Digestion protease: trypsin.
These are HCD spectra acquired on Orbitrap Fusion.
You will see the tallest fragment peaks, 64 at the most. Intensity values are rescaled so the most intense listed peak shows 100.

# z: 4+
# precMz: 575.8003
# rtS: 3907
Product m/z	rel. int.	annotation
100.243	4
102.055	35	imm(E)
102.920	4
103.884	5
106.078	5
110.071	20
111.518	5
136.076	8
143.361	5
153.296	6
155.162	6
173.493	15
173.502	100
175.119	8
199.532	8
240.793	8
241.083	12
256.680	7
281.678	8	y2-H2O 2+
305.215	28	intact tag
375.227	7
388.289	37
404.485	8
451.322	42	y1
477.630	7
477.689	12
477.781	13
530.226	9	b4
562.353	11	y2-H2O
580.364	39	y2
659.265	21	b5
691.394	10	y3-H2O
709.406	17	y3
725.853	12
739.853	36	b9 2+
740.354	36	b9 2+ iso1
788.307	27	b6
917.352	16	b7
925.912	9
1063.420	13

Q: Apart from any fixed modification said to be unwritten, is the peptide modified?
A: Yes. To be listed: a TMTpro tag on K9 and a TMTpro tag on K13.

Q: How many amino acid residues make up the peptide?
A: 13 residues.

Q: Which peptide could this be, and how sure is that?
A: RDEEEEEEK[+304.2071]LEEK[+304.2071]
ID confidence: firm
Not ruled out: nothing close

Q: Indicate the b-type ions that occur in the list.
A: b4, b5, b6, b7 and b9.

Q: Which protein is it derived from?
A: Calnexin (Canx, P35564), residues 538 to 550.

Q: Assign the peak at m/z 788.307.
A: The peak at m/z 788.307 is the ion b6, which here means the first 6 residues (RDEEEE), charge 1+.

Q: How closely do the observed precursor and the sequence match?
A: Error in ppm: +1.9 (calculated m/z 575.7992).